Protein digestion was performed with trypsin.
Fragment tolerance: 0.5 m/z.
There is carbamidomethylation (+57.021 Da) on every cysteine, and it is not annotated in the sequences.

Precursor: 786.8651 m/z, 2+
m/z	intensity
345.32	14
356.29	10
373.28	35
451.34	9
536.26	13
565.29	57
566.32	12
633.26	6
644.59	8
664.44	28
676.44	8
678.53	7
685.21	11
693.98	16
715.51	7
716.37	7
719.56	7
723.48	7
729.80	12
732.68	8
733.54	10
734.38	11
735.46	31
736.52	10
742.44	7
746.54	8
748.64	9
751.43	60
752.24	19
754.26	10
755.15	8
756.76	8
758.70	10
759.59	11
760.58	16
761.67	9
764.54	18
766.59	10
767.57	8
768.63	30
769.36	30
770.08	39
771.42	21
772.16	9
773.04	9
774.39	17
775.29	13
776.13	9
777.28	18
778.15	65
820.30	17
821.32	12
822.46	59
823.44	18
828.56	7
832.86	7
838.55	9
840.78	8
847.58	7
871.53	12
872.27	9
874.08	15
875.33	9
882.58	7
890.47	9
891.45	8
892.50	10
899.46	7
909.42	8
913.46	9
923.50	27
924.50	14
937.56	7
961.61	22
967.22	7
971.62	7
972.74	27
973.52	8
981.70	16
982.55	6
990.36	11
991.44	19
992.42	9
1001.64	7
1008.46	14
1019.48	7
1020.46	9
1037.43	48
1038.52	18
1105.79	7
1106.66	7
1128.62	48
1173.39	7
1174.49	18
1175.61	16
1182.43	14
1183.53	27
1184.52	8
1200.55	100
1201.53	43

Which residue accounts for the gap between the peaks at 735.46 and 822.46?
The spacing comes out at 87.00. That corresponds to serine (S), residue mass 87.03.

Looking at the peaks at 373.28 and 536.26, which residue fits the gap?
With a residue mass of 163.06, tyrosine (Y) matches the gap of 162.98.

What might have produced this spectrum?
1. WWYNTSAVNFER (confidence 99%)

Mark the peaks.
  345.32 a2
  373.28 b2
  451.34 y3
  536.26 b3
  565.29 y4
  566.32 y4 M+1
  633.26 b4-NH3
  664.44 y5
  693.98 y11++
  723.48 a5
  734.38 b5-NH3
  735.46 y6
  736.52 y6 M+1
  751.43 b5
  752.24 b5 M+1
  778.15 parent-H2O++
  820.30 b6-H2O
  822.46 y7
  823.44 y7 M+1
  838.55 b6
  892.50 b7-NH3
  909.42 b7
  923.50 y8
  924.50 y8 M+1
  991.44 b8-NH3
  992.42 b8-NH3 M+1
  1008.46 b8
  1019.48 y9-H2O
  1037.43 y9
  1038.52 y9 M+1
  1200.55 y10
  1201.53 y10 M+1

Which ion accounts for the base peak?
The ion y10 accounts for m/z 1200.55: the last 10 residues (YNTSAVNFER), charge 1+.

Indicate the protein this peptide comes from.
Uricase (CGI_10008964, K1PK79), residues 271 to 282 (other genes whose proteins hold it: 1).